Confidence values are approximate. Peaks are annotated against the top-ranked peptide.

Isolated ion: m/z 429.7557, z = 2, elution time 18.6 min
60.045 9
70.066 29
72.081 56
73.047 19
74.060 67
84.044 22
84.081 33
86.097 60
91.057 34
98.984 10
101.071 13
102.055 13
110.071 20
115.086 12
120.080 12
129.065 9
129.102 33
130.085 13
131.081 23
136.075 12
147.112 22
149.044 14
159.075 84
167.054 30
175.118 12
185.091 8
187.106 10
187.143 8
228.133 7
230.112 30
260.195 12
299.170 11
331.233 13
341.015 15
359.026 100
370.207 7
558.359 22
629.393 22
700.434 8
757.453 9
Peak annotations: [(147.11, "y1"), (260.20, "y2"), (331.23, "y3"), (558.36, "y6"), (629.39, "y7"), (700.43, "y8"), (757.45, "y9"), (159.08, "b2"), (230.11, "b3"), (129.10, "y1-H2O"), (130.09, "y1-NH3"), (74.06, "a1"), (131.08, "a2"), (101.07, "internal-GA-CO"), (129.07, "internal-GA"), (228.13, "internal-GAV"), (299.17, "internal-AGAV"), (72.08, "Imm-V"), (84.08, "Imm-K-NH3"), (86.10, "Imm-L/I")]
Best candidate: TGAAGAVALK
Reliability: 99%
Modifications: none; Elemental formula: C37H67N11O12; Calculated mass: 857.4971 Da; Matched intensity: 58%; Protein's organism: Phaeodactylum tricornutum; Order taken from the database: G5-V7

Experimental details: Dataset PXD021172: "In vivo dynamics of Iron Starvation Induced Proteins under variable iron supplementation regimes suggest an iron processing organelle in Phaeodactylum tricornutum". The sample derives from Phaeodactylum tricornutum. The sample: material: cells. The protease here was trypsin. Recorded on Q Exactive Plus.